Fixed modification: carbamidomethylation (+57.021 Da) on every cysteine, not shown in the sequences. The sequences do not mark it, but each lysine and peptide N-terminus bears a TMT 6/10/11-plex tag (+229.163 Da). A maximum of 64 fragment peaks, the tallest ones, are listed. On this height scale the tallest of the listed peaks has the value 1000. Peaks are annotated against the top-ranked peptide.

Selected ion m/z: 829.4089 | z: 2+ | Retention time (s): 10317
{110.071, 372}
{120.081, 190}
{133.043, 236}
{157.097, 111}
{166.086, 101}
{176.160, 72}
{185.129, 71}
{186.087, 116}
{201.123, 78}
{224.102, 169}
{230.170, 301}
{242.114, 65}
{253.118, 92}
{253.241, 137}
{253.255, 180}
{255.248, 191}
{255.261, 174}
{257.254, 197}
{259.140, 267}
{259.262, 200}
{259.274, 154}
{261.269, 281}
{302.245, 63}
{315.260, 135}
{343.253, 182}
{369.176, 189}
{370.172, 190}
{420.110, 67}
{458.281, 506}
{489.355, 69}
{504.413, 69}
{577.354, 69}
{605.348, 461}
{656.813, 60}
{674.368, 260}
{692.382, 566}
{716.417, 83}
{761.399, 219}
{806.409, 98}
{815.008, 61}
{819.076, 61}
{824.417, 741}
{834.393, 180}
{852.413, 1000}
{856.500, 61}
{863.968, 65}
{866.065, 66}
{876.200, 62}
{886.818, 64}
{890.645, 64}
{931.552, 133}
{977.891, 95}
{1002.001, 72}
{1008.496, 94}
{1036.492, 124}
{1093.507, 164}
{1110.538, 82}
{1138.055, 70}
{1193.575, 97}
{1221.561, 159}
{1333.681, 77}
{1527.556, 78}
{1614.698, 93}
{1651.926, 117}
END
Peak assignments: 120.081 (imm(F)) | 133.043 (imm(C(cam))) | 166.086 (y1) | 224.102 (internal PSG-H2O) | 230.170 (cleaved tag) | 242.114 (internal PSG) | 253.118 (y2) | 315.260 (a1) | 343.253 (b1) | 370.172 (internal PSGQ) | 458.281 (b2) | 577.354 (a3) | 605.348 (b3) | 674.368 (b4-H2O) | 692.382 (b4) | 806.409 (y8) | 824.417 (a5) | 834.393 (b5-H2O) | 852.413 (b5) | 1008.496 (a7) | 1036.492 (b7) | 1093.507 (b8) | 1193.575 (a9) | 1221.561 (b9)
Rank 1: IDFSCPSGQAISF [0.99]
Calculated mass: 1656.8020 Da
Share of listed intensity explained: 57%
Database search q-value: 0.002
Protein: Dermatopontin (MGAL_10B003483, A0A8B6EBN9)
Species: Mytilus galloprovincialis
Cleavage: one end was not made by the enzyme

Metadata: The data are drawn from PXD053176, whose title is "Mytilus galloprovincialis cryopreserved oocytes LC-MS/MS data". Organism of origin: Mytilus galloprovincialis. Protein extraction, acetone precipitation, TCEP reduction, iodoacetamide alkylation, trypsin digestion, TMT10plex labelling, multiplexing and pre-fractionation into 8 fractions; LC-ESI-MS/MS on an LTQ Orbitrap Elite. The digesting enzyme was trypsin. Instrument used: LTQ Orbitrap Elite.